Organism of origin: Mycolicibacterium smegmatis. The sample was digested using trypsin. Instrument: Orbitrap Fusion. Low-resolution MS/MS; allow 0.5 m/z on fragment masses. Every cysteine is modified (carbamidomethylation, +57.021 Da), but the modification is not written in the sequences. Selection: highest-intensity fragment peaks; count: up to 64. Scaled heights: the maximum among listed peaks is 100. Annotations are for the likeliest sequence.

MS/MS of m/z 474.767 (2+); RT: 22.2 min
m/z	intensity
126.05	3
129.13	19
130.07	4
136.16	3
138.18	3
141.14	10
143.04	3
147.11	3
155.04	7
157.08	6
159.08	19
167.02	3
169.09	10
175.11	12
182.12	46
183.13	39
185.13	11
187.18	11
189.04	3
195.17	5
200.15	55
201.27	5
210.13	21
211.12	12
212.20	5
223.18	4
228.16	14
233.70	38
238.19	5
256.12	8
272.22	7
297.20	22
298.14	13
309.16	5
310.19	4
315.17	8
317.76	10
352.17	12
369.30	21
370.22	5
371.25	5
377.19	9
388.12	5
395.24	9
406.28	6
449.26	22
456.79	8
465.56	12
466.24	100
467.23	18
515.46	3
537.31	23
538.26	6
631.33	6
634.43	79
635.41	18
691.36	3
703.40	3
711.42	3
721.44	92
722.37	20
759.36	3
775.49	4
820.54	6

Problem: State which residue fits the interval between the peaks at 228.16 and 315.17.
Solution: Delta = 87.01; match: serine (S) (residue mass 87.03).

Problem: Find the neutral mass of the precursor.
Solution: That works out to 947.519 Da: (m/z − 1.00728) × 2.

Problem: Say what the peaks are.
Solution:
- y1, 175.11
- y2, 272.22
- y3, 369.30
- y4++, 233.70
- y5, 537.31
- y6, 634.43
- y6++, 317.76
- y7, 721.44
- y8, 820.54
- b2, 228.16
- b3, 315.17
- y1-H2O, 157.08
- y4-NH3, 449.26
- y7-H2O, 703.40
- b2-H2O, 210.13
- b3-H2O, 297.20
- b4-NH3, 395.24
- a2, 200.15
- y3-NH3 or y7-H2O++, 352.17
- y3 isotope, 370.22
- y5 isotope, 538.26
- y6 isotope, 635.41
- y7 isotope, 722.37

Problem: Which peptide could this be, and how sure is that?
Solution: QVSPAPPPR
Reliability: very strong
Other possibilities: none close